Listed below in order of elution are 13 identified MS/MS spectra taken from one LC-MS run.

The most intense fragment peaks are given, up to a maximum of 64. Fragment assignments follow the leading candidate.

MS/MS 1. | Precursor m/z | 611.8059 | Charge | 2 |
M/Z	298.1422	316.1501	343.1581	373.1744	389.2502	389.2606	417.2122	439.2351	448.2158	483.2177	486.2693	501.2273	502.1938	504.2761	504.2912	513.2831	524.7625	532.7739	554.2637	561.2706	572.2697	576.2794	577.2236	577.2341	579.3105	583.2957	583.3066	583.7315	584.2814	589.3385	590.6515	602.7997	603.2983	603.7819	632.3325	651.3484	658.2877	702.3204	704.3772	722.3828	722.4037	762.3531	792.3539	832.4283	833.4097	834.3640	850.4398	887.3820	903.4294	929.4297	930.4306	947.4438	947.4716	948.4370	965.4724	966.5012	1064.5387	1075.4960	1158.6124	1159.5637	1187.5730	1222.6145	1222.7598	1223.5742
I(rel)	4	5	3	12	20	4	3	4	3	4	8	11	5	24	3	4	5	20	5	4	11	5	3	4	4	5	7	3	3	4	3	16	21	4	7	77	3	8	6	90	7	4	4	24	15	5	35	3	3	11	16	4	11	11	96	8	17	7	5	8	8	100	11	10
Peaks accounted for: 389.2502 y3; 486.2693 y4-H2O; 504.2761 y4; 554.2637 b5-H2O; 572.2697 b5; 602.7997 parent-H2O^2; 603.2983 parent-NH3^2; 651.3484 y5; 702.3204 b6-NH3; 834.3640 b7; 1222.6145 parent
Peptide: NIESQFDNKK (strong, 85%); alternatively something unlisted (very weak, 15%)
Precursor neutral mass: 1221.597 Da
Order not shown by the fragments: N1-Q5, N8-K10

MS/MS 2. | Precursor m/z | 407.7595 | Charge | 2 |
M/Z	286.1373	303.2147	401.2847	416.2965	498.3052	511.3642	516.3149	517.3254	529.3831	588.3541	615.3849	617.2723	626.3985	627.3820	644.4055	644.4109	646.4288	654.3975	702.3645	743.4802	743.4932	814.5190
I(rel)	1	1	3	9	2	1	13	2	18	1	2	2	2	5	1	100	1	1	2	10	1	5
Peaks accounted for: 286.1373 b3; 303.2147 y2; 416.2965 y3; 498.3052 int(DILR); 529.3831 y4; 626.3985 y5-H2O; 627.3820 y5-NH3; 644.4109 y5; 743.4802 y6; 814.5190 parent
Peptide: AVDILRK (very strong, 99%)
Protein: Elongation factor Ts (tsf, A0A3M7L7Q4)
Precursor neutral mass: 813.504 Da
Order not shown by the fragments: R6-K7

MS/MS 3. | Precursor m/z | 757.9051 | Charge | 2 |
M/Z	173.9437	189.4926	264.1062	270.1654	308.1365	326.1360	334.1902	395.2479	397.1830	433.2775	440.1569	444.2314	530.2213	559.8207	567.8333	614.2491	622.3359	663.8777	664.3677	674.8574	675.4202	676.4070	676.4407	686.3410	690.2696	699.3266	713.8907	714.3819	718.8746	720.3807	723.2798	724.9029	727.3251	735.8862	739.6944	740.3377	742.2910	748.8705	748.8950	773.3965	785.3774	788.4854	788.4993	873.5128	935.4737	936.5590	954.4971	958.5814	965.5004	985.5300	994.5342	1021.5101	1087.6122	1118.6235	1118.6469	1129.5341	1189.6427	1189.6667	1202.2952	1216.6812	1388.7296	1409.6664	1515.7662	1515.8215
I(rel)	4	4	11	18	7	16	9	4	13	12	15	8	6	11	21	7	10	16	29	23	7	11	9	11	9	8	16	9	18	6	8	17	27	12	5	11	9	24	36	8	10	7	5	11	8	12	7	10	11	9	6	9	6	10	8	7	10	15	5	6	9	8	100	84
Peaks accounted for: 308.1365 b3-H2O; 397.1830 b4; 433.2775 y4; 559.8207 y10^2; 699.3266 a7; 714.3819 y13^2; 727.3251 b7; 748.8950 parent-H2O^2; 788.4854 y7; 935.4737 b9-H2O; 958.5814 y9; 1118.6235 y10; 1189.6667 y11
Peptide: STHAC[+57.0215]GILLETGKK (strong, 90%)
Precursor neutral mass: 1513.796 Da
Order not shown by the fragments: T2-H3, G6-I7, L8-E10, T11-K14

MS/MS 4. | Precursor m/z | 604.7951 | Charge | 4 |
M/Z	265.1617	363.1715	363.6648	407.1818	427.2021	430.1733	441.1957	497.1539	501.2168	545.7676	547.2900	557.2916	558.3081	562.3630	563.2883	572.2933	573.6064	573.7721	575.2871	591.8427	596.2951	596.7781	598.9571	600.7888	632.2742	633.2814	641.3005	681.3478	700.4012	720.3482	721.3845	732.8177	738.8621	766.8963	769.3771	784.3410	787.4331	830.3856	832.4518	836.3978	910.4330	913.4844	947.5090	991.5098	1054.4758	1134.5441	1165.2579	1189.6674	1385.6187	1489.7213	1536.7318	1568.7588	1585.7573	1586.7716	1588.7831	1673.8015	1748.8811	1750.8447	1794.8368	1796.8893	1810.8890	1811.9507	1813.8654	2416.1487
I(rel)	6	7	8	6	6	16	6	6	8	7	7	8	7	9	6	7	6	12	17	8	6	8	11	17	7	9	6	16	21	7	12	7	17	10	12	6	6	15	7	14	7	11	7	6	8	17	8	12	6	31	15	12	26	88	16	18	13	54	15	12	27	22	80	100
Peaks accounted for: 363.1715 b6-H2O^2; 363.6648 b6-NH3^2; 407.1818 b7-NH3^2; 430.1733 b3; 501.2168 b4; 573.7721 y9^2; 830.3856 b7; 1489.7213 y12; 1568.7588 y13-H2O; 1586.7716 y13; 1673.8015 y14; 2416.1487 parent
Peptide: HYEANKSPETLQEIENDRSR (strong, 90%)
Protein: T9SS C-terminal target domain-containing protein (D1632_13500, A0A3M7L785)
Precursor neutral mass: 2415.151 Da
Order not shown by the fragments: H1-E3, N5-K6, E9-L11, Q12-R20

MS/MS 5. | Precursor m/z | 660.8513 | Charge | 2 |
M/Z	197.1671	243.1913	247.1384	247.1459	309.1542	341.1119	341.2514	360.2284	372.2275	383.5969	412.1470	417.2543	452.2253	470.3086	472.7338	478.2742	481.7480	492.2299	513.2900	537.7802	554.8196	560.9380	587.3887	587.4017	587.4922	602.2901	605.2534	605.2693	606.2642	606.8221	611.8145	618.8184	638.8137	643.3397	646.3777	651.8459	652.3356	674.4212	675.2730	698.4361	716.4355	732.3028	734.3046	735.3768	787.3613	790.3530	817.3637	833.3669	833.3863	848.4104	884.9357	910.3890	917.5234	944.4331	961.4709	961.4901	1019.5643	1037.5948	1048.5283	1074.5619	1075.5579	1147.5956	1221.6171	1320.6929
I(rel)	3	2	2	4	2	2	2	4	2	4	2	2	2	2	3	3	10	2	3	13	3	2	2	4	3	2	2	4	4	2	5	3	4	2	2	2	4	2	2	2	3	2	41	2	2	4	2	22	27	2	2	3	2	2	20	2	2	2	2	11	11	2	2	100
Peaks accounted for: 247.1459 b2; 360.2284 b3; 470.3086 b4-H2O; 472.7338 y8-NH3^2; 537.7802 y9^2; 587.3887 b5; 605.2693 y5; 651.8459 parent-H2O^2; 652.3356 parent-NH3^2; 698.4361 b6-H2O; 716.4355 b6; 734.3046 y6; 833.3669 y7; 944.4331 y8-NH3; 961.4709 y8; 1074.5619 y9; 1075.5579 y9 isotope; 1221.6171 y10; 1320.6929 parent
Peptide: VFLKVENNSDR (very strong, 99%)
Protein: Ribosome-associated translation inhibitor RaiA (D1631_17150, A0A3M7L9B3)
Precursor neutral mass: 1319.688 Da
Order not shown by the fragments: N7-R11

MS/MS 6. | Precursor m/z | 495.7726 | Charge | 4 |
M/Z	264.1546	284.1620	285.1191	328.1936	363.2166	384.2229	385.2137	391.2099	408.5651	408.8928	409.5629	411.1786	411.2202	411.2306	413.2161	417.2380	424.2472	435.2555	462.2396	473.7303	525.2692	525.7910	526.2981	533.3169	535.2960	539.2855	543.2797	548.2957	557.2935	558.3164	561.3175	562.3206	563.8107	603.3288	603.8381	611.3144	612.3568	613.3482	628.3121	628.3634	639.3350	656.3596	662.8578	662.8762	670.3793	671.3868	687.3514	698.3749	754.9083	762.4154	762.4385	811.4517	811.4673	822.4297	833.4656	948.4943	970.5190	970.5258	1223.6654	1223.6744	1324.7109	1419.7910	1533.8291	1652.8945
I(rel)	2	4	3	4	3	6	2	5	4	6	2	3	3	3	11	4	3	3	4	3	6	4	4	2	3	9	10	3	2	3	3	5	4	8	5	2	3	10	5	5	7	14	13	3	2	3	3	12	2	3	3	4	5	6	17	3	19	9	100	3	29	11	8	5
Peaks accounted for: 391.2099 int(PGVH); 408.5651 y11^3; 411.2202 b4-H2O; 413.2161 y3; 417.2380 y7^2; 525.2692 b5-H2O; 526.2981 y4; 535.2960 y9^2; 543.2797 b5; 561.3175 int(PGVHAV); 563.8107 y10^2; 603.3288 y11-H2O^2; 628.3634 a6; 639.3350 b6-NH3; 656.3596 b6; 662.8578 y12^2; 762.4154 y6; 833.4656 y7; 970.5190 y8; 1223.6654 y11; 1324.7109 y12; 1419.7910 y13-H2O; 1533.8291 y14-H2O; 1652.8945 y15
Peptide: LDVTNLTPGVHAVHIHEK (very strong, 99%)
Protein: Superoxide dismutase family protein (D1631_03185, A0A3M7TDQ3)
Precursor neutral mass: 1979.061 Da
Order not shown by the fragments: L1-V3, T4-N5, V13-H14, H16-K18

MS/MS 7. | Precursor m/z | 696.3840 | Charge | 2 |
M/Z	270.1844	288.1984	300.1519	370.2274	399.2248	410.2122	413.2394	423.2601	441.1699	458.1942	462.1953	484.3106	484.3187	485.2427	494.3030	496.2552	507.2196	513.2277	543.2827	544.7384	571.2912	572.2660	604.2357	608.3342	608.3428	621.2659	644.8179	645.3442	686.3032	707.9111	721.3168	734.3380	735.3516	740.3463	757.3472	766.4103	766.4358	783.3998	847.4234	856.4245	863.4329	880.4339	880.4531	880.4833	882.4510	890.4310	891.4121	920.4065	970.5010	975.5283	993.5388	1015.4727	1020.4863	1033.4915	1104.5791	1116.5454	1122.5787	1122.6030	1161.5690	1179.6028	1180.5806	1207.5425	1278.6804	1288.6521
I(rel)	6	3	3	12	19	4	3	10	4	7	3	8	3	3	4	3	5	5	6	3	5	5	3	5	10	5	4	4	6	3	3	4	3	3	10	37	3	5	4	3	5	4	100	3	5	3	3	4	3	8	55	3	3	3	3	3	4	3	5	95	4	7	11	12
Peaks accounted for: 270.1844 b3; 399.2248 b4; 423.2601 y3; 494.3030 y4; 608.3428 y5; 766.4103 y7; 863.4329 y8-NH3; 880.4531 y8; 975.5283 y9-H2O; 993.5388 y9; 1104.5791 y10-H2O; 1122.5787 y10; 1179.6028 y11; 1278.6804 y12
Peptide: LVGEINASNAYIK (very strong, 99%)
Precursor neutral mass: 1390.753 Da
Order not shown by the fragments: A7-S8, Y11-K13

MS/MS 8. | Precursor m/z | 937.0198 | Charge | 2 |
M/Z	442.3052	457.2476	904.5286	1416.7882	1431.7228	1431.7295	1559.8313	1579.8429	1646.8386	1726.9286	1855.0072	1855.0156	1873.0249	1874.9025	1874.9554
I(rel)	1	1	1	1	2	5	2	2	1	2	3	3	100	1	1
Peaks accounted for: 442.3052 b4; 457.2476 y3; 904.5286 b8; 1416.7882 b13; 1431.7295 y12; 1559.8313 y13; 1579.8429 b14; 1646.8386 y14; 1726.9286 b15; 1873.0249 parent
Peptide: ILSKPEHVGNVLEYFK (strong, 90%)
Precursor neutral mass: 1872.025 Da
Order not shown by the fragments: P5-V8, G9-E13

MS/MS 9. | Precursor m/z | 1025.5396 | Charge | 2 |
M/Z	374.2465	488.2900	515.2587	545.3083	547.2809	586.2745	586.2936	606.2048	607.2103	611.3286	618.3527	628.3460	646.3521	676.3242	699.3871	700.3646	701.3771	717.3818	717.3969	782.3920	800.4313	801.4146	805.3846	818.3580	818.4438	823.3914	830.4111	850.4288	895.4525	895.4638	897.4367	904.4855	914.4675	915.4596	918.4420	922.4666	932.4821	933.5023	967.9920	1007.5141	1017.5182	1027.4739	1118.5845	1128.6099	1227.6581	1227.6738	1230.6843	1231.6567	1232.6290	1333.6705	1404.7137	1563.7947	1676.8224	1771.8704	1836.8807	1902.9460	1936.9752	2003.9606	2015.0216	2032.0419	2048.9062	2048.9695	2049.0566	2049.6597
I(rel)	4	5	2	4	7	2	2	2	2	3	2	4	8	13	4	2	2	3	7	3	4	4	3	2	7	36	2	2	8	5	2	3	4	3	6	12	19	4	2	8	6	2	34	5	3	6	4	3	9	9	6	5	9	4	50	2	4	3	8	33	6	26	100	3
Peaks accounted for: 374.2465 b3; 488.2900 b4; 545.3083 b5; 547.2809 y5; 628.3460 b6-H2O; 646.3521 b6; 676.3242 y6; 699.3871 b7-H2O; 700.3646 b7-NH3; 717.3969 b7; 800.4313 b8-H2O; 801.4146 b8-NH3; 805.3846 y7-H2O; 818.4438 b8; 823.3914 y7; 830.4111 y16-NH3^2; 895.4525 y17^2; 904.4855 a9; 914.4675 b9-H2O; 915.4596 b9-NH3; 922.4666 y8; 932.4821 b9; 1118.5845 y10; 1128.6099 b11; 1227.6738 b12; 1232.6290 y11; 1333.6705 y12; 1404.7137 y13; 1676.8224 y16; 1771.8704 b17-H2O; 1936.9752 y18
Peptide: IFINGTATNPVVFEGTQNK (very strong, 99%)
Protein: T9SS C-terminal target domain-containing protein (D1632_07340, A0A3M7LA58)
Precursor neutral mass: 2049.065 Da
Order not shown by the fragments: P10-V11, G15-K19

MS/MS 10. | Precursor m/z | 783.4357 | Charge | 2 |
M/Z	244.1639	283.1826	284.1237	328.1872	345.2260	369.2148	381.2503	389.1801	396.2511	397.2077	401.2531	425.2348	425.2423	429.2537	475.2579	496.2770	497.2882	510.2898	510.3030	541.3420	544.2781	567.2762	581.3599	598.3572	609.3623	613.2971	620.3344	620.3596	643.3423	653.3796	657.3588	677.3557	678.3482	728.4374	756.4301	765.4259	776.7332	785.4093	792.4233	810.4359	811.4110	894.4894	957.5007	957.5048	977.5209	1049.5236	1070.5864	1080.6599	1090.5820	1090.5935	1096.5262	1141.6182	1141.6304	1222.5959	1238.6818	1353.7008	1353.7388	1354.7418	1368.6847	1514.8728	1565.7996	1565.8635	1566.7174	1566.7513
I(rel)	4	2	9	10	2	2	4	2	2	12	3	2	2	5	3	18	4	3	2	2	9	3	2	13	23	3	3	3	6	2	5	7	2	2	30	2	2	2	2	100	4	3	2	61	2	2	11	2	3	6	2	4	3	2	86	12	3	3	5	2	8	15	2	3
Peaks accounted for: 244.1639 y2; 284.1237 int(DPA); 328.1872 b3; 397.2077 y8-NH3^2; 425.2423 b4; 429.2537 int(PALF); 496.2770 b5; 541.3420 y5; 567.2762 int(PDGPVT); 598.3572 y6; 609.3623 b6; 677.3557 y13^2; 728.4374 a7; 756.4301 b7; 792.4233 y8-H2O; 810.4359 y8; 957.5048 y9; 1070.5864 y10; 1141.6304 y11; 1238.6818 y12; 1353.7008 y13; 1565.8635 parent
Peptide: VIDPALFPDGPVTPK (very strong, 99%)
Protein: Protein glutaminase domain-containing protein (D1632_06030, A0A3M7LAZ4)
Precursor neutral mass: 1564.857 Da
Order not shown by the fragments: V1-I2, P8-D9, P11-T13, P14-K15

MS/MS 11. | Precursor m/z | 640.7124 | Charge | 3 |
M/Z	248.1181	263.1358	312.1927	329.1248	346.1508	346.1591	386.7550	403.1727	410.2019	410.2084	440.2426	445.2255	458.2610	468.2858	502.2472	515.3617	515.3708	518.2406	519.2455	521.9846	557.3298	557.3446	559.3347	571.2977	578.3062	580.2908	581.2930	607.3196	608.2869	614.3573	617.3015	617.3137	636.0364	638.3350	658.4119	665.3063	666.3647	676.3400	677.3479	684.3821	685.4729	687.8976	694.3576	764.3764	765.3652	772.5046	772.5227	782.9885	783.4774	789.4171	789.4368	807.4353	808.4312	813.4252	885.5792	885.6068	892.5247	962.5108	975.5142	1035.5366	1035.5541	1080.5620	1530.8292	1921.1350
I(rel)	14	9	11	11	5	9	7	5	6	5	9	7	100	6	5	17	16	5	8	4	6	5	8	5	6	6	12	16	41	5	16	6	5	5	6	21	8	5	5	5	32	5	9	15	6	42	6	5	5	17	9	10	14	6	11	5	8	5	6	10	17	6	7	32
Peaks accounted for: 386.7550 y7^2; 515.3708 y4; 557.3446 y10^2; 607.3196 b5; 638.3350 b12-NH3^2; 676.3400 b6-H2O; 685.4729 y6; 694.3576 b6; 772.5046 y7; 789.4171 b7-H2O; 807.4353 b7; 885.5792 y8; 1035.5541 b9
Peptide: DIQHISILDLSGIVIKR (strong, 90%)
Precursor neutral mass: 1919.115 Da
Order not shown by the fragments: D1-I5, L8-D9, G12-I13, V14-R17

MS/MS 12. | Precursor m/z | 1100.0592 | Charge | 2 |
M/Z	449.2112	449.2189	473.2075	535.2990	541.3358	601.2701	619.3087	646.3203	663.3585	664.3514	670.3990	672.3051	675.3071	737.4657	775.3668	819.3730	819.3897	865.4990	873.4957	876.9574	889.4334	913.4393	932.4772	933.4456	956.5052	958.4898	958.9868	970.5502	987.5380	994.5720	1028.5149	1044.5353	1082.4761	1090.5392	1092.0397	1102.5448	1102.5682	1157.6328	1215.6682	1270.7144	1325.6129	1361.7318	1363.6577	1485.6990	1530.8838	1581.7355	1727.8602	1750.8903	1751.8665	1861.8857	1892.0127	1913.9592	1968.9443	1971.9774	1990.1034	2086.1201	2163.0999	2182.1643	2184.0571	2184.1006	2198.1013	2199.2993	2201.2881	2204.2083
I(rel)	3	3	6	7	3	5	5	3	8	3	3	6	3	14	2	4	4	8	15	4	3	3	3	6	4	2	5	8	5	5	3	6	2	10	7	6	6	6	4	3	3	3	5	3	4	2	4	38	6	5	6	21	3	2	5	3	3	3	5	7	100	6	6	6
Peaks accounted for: 449.2189 b3; 535.2990 y4; 663.3585 y5; 873.4957 y7; 987.5380 y8; 1361.7318 y11; 1750.8903 y14; 1913.9592 y15
Peptide: WVYPEYFLNNPIQFNVR (very strong, 99%)
Protein: T9SS C-terminal target domain-containing protein (D1632_15845, A0A3M7L9A0)
Precursor neutral mass: 2198.104 Da
Order not shown by the fragments: W1-V2, P4-Y6, F7-N9, P11-I12, F14-R17

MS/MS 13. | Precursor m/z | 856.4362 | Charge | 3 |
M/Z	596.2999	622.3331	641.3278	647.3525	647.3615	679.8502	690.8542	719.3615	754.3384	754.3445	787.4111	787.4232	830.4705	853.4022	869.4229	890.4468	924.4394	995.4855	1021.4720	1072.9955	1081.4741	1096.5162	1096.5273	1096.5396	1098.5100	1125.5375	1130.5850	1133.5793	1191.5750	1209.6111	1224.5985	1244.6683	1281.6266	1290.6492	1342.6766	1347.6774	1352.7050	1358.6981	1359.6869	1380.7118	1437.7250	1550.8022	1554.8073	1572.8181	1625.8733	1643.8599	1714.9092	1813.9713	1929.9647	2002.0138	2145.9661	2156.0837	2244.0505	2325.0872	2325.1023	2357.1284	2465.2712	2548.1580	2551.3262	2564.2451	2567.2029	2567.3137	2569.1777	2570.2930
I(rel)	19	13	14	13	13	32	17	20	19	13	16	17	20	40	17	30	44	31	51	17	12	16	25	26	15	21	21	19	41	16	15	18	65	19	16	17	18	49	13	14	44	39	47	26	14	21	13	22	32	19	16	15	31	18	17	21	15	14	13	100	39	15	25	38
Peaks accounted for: 596.2999 y11-H2O^2; 622.3331 b11^2; 679.8502 b12^2; 719.3615 y13^2; 754.3384 y6; 830.4705 b7; 853.4022 y7; 869.4229 y16^2; 924.4394 y8; 995.4855 y9; 1096.5273 y10; 1130.5850 b10; 1209.6111 y11; 1358.6981 b12; 1437.7250 y13; 1554.8073 b14-H2O; 1572.8181 b14; 1625.8733 b15-H2O; 1643.8599 b15; 1714.9092 b16; 1813.9713 b17; 2567.3137 parent
Peptide: KVFNIDIANDLDITAAVNNYSEK (strong, 90%)
Precursor neutral mass: 2566.287 Da
Order not shown by the fragments: K1-I7, A8-D10, N18-K23

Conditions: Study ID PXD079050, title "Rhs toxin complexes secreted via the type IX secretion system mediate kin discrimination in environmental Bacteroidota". Material from Chryseobacterium nematophagum was analysed. Sample conditions: material: culture supernatant (secreted proteins); genotype: wild type; time: overnight culture; extract: TCA precipitation. The protein sample was treated with trypsin for digestion. The instrument in this experiment was timsTOF HT.